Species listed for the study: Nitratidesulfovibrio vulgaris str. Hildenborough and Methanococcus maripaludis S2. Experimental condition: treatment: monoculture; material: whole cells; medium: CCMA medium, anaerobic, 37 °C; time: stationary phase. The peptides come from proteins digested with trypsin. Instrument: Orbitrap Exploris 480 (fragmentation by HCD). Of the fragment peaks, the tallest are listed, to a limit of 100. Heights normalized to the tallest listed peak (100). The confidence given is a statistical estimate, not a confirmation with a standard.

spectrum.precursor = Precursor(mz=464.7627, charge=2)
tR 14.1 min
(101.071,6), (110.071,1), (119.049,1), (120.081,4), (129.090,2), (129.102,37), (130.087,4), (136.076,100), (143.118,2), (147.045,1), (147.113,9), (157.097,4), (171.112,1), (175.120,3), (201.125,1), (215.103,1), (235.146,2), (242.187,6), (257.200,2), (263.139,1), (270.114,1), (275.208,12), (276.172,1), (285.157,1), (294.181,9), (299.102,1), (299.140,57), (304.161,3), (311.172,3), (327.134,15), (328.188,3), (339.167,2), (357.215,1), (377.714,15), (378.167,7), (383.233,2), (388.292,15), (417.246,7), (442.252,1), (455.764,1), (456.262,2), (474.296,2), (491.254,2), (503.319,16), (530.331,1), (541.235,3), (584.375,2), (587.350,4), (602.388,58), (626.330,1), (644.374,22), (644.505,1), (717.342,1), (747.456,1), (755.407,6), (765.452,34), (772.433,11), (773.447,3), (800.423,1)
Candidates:
1. GVQGGIIER | fairly high
Mods: none
Elemental formula: C39H69N13O13
Calculated monoisotopic mass: 927.5138 Da
Precursor error: -3.2 ppm
Backbone bonds with an ion: 7 of 8
Protein: Nitrogen regulatory protein P-II (glnB, Q6M151)
Position in protein: 37-45
Measured neutral mass: 927.511 Da
Residues the ladder does not order: G1-V2
Peaks accounted for:
129.102 → a2
644.374 → y6
377.714 → y7-H2O 2+
772.433 → y7
294.181 → y5 2+
417.246 → y3
101.071 → imm. Q
755.407 → y7-NH3
587.350 → y5
157.097 → b2
304.161 → y2
175.120 → y1
530.331 → y4
285.157 → b3
455.764 → precursor-H2O 2+
Probable co-eluting peptide: YYVDIKK (2+, m/z 464.76): y1 147.113, y2 275.208, b2 327.134, y3 388.292, y4 503.319, y5 602.388, y6 765.452